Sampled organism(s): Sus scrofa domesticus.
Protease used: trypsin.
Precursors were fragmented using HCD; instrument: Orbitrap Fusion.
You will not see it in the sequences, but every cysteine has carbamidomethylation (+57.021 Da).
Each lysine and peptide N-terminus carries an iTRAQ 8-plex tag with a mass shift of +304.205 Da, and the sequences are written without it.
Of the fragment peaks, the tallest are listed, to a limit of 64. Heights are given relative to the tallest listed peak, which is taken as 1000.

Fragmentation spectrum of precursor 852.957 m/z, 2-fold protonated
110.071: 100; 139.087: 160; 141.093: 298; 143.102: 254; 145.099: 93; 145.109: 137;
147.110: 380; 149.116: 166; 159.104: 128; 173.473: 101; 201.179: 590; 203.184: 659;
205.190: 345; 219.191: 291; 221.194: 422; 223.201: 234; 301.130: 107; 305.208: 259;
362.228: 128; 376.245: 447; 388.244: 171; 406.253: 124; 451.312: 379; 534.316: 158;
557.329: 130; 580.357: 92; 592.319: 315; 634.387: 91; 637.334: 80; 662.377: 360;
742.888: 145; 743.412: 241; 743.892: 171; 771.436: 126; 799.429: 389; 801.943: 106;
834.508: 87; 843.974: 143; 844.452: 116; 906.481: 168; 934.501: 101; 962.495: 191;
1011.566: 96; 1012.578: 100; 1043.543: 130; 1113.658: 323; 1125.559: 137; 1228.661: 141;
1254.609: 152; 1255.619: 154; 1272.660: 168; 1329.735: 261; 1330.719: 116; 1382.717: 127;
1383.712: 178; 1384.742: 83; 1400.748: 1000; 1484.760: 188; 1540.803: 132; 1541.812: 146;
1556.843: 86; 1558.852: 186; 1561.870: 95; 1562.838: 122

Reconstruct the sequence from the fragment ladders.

The precursor's neutral mass is 1703.899 Da, given m/z 852.957 and charge 2+.

For the y series, read from the C-terminus and start from water plus a proton (19.018):
y1 451.312: +432.294 = K(+304.21)
y2 580.357: +129.045 = E
y3 743.412: +163.055 = Y
y4 906.481: +163.069 = Y
y5 1043.543: +137.062 = H
Gap from the last y ion to MH+: 661.36 = unidentified residues

The b ladder begins at 1.007 (a proton) and is read from the N-terminus:
b1 406.253: +405.246 = T with the terminal +304.21
b2 534.316: +128.063 = Q
b3 662.377: +128.061 = Q
b4 799.429: +137.052 = H
b5 962.495: +163.066 = Y
b6 1125.559: +163.064 = Y
b7 1254.609: +129.050 = E
From the final b ion to the whole peptide (MH+ minus water): 432.29 = K(+304.21)

Match: TQQHYYEK, calculated mass 1703.909 Da.

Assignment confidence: 99%
Explained peaks: 451.31: y1, 580.36: y2, 743.41: y3, 906.48: y4, 1043.54: y5, 406.25: b1, 534.32: b2, 662.38: b3, 799.43: b4, 962.50: b5, 1125.56: b6, 1254.61: b7, 634.39: a3, 771.44: a4, 934.50: a5, 844.45: p-17^2, 110.07: immonium H, 1255.62: b7 iso1